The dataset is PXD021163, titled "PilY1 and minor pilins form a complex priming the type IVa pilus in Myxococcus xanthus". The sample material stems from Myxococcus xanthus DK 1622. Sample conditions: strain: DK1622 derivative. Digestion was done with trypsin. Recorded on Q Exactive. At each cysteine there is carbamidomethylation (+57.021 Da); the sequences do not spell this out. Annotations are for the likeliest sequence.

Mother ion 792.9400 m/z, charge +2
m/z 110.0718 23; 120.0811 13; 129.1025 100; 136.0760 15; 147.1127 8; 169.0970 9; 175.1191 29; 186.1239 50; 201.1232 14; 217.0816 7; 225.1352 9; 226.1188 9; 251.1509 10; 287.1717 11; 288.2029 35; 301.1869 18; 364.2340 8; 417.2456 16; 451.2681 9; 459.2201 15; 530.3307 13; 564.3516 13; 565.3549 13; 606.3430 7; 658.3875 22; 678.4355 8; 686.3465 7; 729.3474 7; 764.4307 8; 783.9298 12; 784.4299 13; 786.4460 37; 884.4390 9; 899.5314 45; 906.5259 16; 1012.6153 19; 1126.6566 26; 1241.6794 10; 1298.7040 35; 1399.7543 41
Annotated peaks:
- 175.1191: y1
- 288.2029: y2
- 417.2456: y3
- 530.3307: y4
- 658.3875: y5
- 786.4460: y6
- 899.5314: y7
- 1012.6153: y8
- 1126.6566: y9
- 1241.6794: y10
- 1298.7040: y11
- 1399.7543: y12
- 764.4307: y13^2
- 186.1239: b2
- 287.1717: b3
- 459.2201: b5
- 686.3465: b7
- 169.0970: b2-NH3
- 783.9298: p-H2O^2
- 784.4299: p-NH3^2
Sequence: GKTGDNLLQQLELR
Conf.: very high
Formula: C67H117N21O23 | Calculated mass: 1583.8631 Da | Mass error: +1.5 ppm | Protein match: Small ribosomal subunit protein uS4A (rpsD1, Q1D749) | Location: 86-99 | Measured neutral mass: 1583.865 Da | Residues whose order the peaks leave open: none